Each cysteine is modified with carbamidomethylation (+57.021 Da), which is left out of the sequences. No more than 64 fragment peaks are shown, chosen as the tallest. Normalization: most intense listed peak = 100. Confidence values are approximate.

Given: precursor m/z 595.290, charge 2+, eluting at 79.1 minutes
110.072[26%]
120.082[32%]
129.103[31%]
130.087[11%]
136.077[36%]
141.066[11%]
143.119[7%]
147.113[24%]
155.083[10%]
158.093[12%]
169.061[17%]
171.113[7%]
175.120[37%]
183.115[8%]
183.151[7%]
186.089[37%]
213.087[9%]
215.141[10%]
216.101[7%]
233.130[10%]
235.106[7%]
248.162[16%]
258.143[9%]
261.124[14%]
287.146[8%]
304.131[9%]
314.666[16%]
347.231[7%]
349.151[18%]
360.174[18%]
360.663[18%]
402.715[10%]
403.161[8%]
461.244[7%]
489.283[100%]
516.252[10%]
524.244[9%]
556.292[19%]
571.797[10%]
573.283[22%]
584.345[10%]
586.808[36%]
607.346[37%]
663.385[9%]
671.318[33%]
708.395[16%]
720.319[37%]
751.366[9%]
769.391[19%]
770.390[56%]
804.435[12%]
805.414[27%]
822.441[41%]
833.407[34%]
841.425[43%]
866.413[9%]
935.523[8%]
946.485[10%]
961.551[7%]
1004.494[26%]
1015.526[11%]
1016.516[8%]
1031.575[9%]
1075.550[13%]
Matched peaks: y1 (175.120); y4 (556.292); y5 (671.318); y6 (770.390); y7 (841.425); y8 (1004.494); b2 (186.089); b3 (349.151); b2-NH3 (169.061); b4-NH3 (403.161); a2 (158.093); imm F (120.082); imm Y (136.077)
Proposed peptides:
1) ANYAVDAYFR 0.99
Elemental formula: C55H76N14O16
Monoisotopic mass: 1188.5564 Da
Matched intensity: 31%
Bond coverage: 6 of 9
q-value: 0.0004
Order taken from the database: A1-N2, A7-F9
Probably mixed in: QGPLHGM(+15.99)LINTPYVTK (3+), giving y1 (147.113); y2 (248.162); y3 (347.231); y5 (607.346); y6 (708.395); y7 (822.441); y8 (935.523)

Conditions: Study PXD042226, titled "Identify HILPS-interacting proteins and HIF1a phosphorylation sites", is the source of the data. Sample: Homo sapiens. Biotinylated RNA pull-downs run on SDS-PAGE, whole-lane gel slices excised; kinase reactions (PLK1, GST-HIF1a, cold ATP, 30°C 1 h) run on SDS-PAGE, GST-HIF1a bands excised; in-gel digestion, LC-MS/MS on Q Exactive. Recorded for this sample: material: RNA pull-down eluate; treatment: bait: biotinylated sense HILPS RNA. Cleaved with trypsin. Peptides were fragmented with HCD and the spectra were recorded on Q Exactive.